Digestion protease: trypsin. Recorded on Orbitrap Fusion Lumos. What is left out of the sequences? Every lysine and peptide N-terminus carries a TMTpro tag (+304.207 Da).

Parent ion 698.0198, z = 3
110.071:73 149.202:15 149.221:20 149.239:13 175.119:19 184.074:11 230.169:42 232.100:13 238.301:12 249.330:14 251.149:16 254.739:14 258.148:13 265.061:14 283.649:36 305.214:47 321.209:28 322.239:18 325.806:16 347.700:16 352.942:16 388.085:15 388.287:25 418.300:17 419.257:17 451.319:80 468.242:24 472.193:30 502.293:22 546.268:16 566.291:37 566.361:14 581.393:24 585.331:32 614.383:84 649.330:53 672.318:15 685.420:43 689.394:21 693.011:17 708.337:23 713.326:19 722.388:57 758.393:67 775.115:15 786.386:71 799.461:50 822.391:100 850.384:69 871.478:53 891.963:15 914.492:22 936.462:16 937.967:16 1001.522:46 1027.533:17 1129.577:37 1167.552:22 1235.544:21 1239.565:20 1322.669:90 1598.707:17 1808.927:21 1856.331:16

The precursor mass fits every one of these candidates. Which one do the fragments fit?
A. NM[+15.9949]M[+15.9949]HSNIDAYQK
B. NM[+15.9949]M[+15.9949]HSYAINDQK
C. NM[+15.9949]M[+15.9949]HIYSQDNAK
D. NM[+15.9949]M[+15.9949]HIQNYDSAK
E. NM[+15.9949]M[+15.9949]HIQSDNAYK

E.

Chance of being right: 0.99
Interpreted peaks: 110.071 = Imm-H | 305.214 = whole tag | 419.257 = b1 | 451.319 = y1 | 502.293 = b2-CH4SO | 546.268 = b6++ | 566.291 = b2 | 614.383 = y2 | 649.330 = b3-CH4SO | 685.420 = y3 | 713.326 = b3 | 786.386 = b4-CH4SO | 799.461 = y4 | 822.391 = a4 | 850.384 = b4 | 914.492 = y5 | 1001.522 = y6 | 1027.533 = b6-CH4SO | 1129.577 = y7